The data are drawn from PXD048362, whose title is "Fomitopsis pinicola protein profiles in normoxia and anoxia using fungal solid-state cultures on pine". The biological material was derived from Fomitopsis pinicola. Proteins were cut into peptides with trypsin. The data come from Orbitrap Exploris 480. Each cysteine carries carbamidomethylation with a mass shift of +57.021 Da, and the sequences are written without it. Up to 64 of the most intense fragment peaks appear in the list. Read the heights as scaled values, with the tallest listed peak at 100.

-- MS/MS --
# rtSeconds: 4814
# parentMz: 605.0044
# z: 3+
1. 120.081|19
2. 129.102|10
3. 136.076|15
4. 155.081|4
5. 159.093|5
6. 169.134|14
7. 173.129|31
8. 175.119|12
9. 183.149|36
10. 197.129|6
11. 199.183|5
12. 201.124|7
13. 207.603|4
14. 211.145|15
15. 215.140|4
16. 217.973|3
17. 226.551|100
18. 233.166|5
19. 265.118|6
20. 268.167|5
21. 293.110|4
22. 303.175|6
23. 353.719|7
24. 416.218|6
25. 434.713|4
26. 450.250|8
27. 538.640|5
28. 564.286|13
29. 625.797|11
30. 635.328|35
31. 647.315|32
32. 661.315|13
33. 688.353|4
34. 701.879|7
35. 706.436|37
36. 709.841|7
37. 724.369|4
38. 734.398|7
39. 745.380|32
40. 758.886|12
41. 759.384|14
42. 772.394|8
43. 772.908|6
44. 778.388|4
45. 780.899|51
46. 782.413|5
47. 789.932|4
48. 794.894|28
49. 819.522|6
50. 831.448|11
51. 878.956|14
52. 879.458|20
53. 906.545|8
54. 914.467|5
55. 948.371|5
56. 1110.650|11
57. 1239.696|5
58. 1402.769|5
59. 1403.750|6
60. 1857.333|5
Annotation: immonium F at 120.081, immonium Y at 136.076, a2 at 173.129, y1 at 175.119, b2 at 201.124, y6(2+) at 353.719, y12(2+) at 701.879, y6 at 706.436, y7 at 819.522, y8 at 906.545, y10 at 1110.650, y11 at 1239.696, y12 at 1402.769
Call: TVPIYEGFSLPHAILR (99%)
Modified residues: none
Molecular formula: C86H133N21O22
Calculated monoisotopic mass: 1811.9934 Da
Precursor mass error: -1.1 ppm
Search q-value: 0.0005
Observed mass: 1811.991 Da